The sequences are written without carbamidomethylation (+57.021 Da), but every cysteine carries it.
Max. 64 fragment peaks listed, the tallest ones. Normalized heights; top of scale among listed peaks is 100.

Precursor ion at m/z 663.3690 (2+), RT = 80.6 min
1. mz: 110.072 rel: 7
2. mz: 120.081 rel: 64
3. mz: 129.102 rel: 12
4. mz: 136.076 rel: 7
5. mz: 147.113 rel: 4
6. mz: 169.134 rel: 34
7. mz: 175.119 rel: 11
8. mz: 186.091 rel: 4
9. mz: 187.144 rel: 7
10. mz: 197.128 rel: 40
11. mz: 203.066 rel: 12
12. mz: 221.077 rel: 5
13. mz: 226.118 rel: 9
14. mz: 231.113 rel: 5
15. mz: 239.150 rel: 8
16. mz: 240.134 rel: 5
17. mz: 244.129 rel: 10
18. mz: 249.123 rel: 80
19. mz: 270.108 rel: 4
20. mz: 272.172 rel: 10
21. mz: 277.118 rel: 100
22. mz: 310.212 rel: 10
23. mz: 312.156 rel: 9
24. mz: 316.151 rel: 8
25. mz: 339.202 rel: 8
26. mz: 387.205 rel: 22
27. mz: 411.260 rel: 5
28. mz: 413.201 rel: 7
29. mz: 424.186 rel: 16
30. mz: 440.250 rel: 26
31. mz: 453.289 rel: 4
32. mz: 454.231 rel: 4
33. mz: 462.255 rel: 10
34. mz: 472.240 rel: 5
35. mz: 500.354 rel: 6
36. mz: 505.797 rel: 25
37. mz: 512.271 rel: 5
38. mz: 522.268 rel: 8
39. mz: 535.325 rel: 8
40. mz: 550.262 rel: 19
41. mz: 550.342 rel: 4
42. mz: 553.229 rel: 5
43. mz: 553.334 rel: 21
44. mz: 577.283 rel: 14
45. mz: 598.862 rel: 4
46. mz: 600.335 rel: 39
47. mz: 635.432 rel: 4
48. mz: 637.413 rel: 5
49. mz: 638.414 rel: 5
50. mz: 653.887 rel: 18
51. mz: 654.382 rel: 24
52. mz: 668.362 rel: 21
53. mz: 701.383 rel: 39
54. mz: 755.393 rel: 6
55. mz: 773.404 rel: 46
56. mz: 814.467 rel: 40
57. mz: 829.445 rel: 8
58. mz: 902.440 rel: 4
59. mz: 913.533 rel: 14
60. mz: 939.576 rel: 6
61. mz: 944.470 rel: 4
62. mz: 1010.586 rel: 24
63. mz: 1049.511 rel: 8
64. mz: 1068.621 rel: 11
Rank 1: SDLPVITPGDLAK
Conf.: 0.99
Formula: C59H100N14O20
Matched intensity: 27%
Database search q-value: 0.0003
From protein: 1,4-benzoquinone reductase-like (A0A0F7SUQ2)
Position in protein: 57-69
Organism: Phaffia rhodozyma
Order not fixed by the main ion series: S1-D2, P8-A12
Fragment matches: 814.47: y8 | 701.38: y7 | 600.34: y6 | 505.80: y10^2 | 1010.59: y10 | 553.33: y11-H2O^2 | 913.53: y9 | 129.10: y1-H2O | 203.07: b2 | 310.21: internal LPV | 316.15: b3 | 413.20: b4 | 411.26: internal PVIT | 512.27: b5 | 147.11: y1 | 270.11: internal PGD | 454.23: internal PGDLA

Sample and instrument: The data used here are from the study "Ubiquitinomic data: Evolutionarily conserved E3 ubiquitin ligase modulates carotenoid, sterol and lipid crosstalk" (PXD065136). Sample from Phaffia rhodozyma. Experimental condition: strain: CBS 6938; material: cells; time: 12 h culture; extract: K-ε-GG ubiquitin remnant peptide enrichment. enzyme=trypsin. Tandem mass spectra were obtained on Q Exactive HF-X by means of HCD fragmentation.